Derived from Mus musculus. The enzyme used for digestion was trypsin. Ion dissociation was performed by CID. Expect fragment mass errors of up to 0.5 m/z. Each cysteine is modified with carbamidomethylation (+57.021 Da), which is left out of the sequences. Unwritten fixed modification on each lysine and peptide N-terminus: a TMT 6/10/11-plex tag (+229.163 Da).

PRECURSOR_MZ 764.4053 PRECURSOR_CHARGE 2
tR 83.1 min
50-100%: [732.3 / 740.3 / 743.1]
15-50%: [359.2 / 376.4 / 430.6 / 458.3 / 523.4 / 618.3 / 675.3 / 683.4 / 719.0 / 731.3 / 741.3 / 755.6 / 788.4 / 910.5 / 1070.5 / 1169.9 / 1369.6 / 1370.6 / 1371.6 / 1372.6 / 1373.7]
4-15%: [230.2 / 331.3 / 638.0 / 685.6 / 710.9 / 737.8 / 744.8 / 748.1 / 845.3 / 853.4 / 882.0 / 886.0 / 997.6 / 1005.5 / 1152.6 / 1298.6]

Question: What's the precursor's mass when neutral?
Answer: The calculation (m/z − 1.00728) × 2 returns 1526.796 Da.

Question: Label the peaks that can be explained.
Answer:
331.3: a1
359.2: b1
376.4: y1
458.3: b2
523.4: y2
618.3: b3
675.3: b4
683.4: y3
740.3: y4
741.3: y4 13C
755.6: precursor-H2O++
788.4: b5
845.3: b6
853.4: y5
910.5: y6
1005.5: b7
1070.5: y7
1152.6: b8 or y8-NH3

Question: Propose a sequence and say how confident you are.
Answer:
#1 EVCGLGCFK (0.99)

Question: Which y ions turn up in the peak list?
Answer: y1, y2, y3, y4, y5, y6 and y7.

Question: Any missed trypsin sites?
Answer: There are none.

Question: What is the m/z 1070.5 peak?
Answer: The peak at m/z 1070.5 is the ion y7, which here means the last 7 residues (CGLGCFK), charge 1+.

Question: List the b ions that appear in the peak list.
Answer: b1, b2, b3, b4, b5, b6 and b7.